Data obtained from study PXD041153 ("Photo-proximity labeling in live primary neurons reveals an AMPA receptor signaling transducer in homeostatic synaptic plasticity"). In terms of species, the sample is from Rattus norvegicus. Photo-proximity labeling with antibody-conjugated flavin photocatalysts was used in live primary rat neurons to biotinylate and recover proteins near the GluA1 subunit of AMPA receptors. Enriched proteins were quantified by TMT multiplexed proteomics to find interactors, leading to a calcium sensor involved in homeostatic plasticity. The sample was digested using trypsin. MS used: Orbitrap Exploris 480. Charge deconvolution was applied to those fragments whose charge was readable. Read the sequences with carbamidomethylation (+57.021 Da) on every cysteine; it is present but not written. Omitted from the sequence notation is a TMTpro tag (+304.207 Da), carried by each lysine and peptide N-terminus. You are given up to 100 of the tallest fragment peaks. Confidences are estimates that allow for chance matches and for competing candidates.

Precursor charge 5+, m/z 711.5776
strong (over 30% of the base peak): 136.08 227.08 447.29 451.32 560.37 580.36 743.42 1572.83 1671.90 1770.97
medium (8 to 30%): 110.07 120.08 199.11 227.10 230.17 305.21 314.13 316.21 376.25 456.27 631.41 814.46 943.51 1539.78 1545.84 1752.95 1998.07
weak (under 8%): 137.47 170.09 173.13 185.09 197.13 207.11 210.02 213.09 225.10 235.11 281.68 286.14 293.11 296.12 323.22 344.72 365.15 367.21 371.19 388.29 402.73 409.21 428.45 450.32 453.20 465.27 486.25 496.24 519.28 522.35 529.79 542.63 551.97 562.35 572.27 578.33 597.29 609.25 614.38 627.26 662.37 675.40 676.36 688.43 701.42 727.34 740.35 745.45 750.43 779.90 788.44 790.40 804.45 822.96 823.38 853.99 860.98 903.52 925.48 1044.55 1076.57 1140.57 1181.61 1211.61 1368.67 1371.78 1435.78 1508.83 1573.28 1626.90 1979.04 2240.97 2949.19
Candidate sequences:
#1 AALAGGTTM(ox)IIDHVVPEPESSLTEAYEK [very strong]
Mods: oxidation on M9; Share of listed intensity explained: 72%; Protein's organism: Rattus norvegicus; Measured neutral mass: 3552.852 Da; Residues whose order the peaks leave open: T7-D12, P16-L22
Peak assignments: 110.07 H immonium | 136.08 Y immonium | 197.13 VP internal | 199.11 PE-28 internal | 207.11 AY-28 internal | 227.10 PE internal | 235.11 AY internal | 281.68 y(2)-18^2 | 293.11 YE internal | 296.12 PES-18 internal | 305.21 whole tag | 314.13 PES internal | 376.25 b(1) | 447.29 b(2) | 451.32 y(1) | 453.20 PEPE internal | 560.37 b(3) | 562.35 y(2)-18 | 580.36 y(2) | 627.26 PEPESS internal | 631.41 b(4) | 688.43 b(5) | 743.42 y(3) | 745.45 b(6) | 814.46 y(4) | 943.51 y(5) | 1044.55 y(6) | 1076.57 b(9)-18 | 1371.78 b(12)-64 | 1435.78 b(12) | 1508.83 b(13)-64 | 1539.78 y(11)-18 | 1572.83 b(13) | 1671.90 b(14) | 1752.95 b(15)-18 | 1770.97 b(15) | 1979.04 b(17)-18